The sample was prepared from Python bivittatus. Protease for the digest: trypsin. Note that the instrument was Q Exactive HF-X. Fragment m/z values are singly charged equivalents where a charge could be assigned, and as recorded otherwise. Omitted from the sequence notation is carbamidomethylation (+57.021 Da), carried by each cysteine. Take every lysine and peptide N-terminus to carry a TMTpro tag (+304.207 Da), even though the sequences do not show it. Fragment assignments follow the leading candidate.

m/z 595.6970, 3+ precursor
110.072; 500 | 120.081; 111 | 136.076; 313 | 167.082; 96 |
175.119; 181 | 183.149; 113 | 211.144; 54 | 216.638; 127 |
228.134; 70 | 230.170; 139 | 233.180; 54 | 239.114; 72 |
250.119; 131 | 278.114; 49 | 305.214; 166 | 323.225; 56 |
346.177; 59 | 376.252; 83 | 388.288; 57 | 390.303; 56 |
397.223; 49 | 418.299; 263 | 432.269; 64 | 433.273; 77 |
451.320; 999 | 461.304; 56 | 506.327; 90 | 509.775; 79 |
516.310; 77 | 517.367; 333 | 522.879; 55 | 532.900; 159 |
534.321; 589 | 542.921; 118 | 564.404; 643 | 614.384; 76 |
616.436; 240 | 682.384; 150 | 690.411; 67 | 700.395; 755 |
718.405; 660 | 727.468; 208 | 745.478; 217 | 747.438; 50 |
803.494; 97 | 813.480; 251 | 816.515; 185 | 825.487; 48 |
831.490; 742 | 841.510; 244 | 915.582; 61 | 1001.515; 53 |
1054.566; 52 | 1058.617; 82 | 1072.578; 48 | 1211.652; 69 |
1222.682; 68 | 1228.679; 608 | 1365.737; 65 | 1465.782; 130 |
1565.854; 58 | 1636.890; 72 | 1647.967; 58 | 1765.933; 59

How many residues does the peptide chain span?
11 residues.

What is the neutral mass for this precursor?
It is 1784.069 Da, since (m/z − 1.00728) × 3 gives that value.

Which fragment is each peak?
Imm-Y at 136.08, int. IN at 228.13, int. NY-CO at 250.12, int. NY at 278.11, tag ion at 305.21, b1 at 376.25, b2 at 433.27, y1 at 451.32, a3 at 506.33, b3-H2O at 516.31, b3 at 534.32, y2 at 564.40, a5 at 690.41, b5-H2O at 700.40, b5 at 718.41, y3 at 727.47, a6 at 803.49, b6-H2O at 813.48, b6 at 831.49, y4 at 841.51, b8 at 1058.62

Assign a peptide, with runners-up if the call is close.
AGTPSLINYLK
Confidence: secure

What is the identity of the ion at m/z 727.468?
The peak at m/z 727.468 comes from y3, that is, the last 3 residues (YLK), charge 1+.